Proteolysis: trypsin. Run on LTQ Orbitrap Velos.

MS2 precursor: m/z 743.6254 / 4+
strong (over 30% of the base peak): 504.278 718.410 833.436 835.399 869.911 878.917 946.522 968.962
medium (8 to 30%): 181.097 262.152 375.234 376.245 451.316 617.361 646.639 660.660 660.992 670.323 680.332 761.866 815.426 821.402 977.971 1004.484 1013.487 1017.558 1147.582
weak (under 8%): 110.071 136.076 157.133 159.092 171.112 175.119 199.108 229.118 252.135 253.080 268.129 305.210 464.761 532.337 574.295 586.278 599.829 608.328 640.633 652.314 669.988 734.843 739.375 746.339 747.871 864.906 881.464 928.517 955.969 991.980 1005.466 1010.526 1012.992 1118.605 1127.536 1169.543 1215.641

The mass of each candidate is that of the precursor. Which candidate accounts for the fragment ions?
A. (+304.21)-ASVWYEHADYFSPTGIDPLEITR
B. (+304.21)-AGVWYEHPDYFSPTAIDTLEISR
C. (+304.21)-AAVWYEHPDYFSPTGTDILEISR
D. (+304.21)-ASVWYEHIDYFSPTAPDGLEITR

Candidate B.

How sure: firm
Interpreted peaks:
110.07 immonium H
136.08 immonium Y
159.09 immonium W
171.11 int PT-28
175.12 y1
181.10 int PT-18
199.11 int PT
229.12 int ID
262.15 y2
305.21 whole tag
375.23 y3
376.25 b1
464.76 y8-18^2
504.28 y4
532.34 b3
574.30 b7^2
608.33 y11^2
617.36 y5
680.33 b9^2
718.41 b4
739.38 precursor-17^4
761.87 b10^2
815.43 y7-18
833.44 y7
835.40 b11^2
869.91 b12-18^2
878.92 b12^2
928.52 y8-18
946.52 y8
968.96 b14-18^2
977.97 b14^2
1004.48 b15-18^2
1010.53 b6
1013.49 b15^2
1017.56 y9
1118.61 y10
1127.54 b17^2
1147.58 b7